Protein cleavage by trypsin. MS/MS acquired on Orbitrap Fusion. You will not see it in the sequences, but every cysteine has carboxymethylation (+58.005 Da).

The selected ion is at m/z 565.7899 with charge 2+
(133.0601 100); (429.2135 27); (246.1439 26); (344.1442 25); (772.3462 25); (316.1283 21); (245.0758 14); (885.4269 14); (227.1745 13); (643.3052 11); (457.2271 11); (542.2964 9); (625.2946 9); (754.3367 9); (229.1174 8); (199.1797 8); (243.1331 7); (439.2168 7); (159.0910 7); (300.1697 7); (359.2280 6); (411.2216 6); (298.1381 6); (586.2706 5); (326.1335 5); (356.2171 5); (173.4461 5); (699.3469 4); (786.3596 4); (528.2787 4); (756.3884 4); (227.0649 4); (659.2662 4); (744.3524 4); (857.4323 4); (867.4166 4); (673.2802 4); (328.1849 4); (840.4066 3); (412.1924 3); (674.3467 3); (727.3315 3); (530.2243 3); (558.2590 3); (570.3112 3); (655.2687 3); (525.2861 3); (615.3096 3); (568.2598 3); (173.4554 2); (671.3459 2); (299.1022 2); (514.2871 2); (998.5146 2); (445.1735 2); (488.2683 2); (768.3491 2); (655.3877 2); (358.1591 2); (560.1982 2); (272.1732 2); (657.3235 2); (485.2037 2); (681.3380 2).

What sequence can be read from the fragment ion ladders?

The precursor ion at m/z 565.7899 carries charge 2+, so its neutral mass is 1129.565 Da.

y ions in order from the C-terminus, measured from water plus a proton (19.018):
y1 133.0601: +114.0423 = N
y2 246.1439: +113.0838 = L/I
y3 359.2280: +113.0841 = L/I
y4 488.2683: +129.0403 = E
y5 674.3467: +186.0784 = W
Last y ion to whole peptide (MH+): 456.23 = a gap, left open

Stepping through the b ions from the N-terminus, beginning from a proton (1.007):
b2 245.0758: +244.0685 = a gap (could be D + E, or M(+15.99) + P, in either order)
b3 344.1442: +99.0684 = V
b4 457.2271: +113.0829 = L/I
b5 643.3052: +186.0781 = W
b6 772.3462: +129.0410 = E
b7 885.4269: +113.0807 = L/I
b8 998.5146: +113.0877 = L/I
Remaining mass between the last b ion and MH+ - H2O: 114.05 = N

That gives [244.0685]VLWELLN; these steps do not settle the rest. L = Leu or Ile.

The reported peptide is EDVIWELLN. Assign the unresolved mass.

ED accounts for the 244.0685 gap (calc. 244.070).
Calculated mass 1129.566 Da; observed 1129.565 Da.

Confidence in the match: 0.99
Assignments: 133.0601 y1; 429.2135 int IWE; 246.1439 y2; 344.1442 b3; 772.3462 b6; 316.1283 int WE; 245.0758 b2; 885.4269 b7; 227.1745 int LL; 643.3052 b5; 457.2271 b4; 542.2964 int IWEL; 625.2946 b5-H2O; 754.3367 b6-H2O; 229.1174 y2-NH3; 199.1797 int LL-CO; 243.1331 int EL; 439.2168 b4-H2O; 159.0910 imm(W); 300.1697 int IW; 359.2280 y3; 326.1335 b3-H2O; 356.2171 int ELL; 528.2787 int VIWE; 227.0649 b2-H2O; 744.3524 a6; 857.4323 a7; 867.4166 b7-H2O; 328.1849 int DVI; 674.3467 y5; 615.3096 a5; 998.5146 b8; 488.2683 y4; 272.1732 int IW-CO; 657.3235 y5-NH3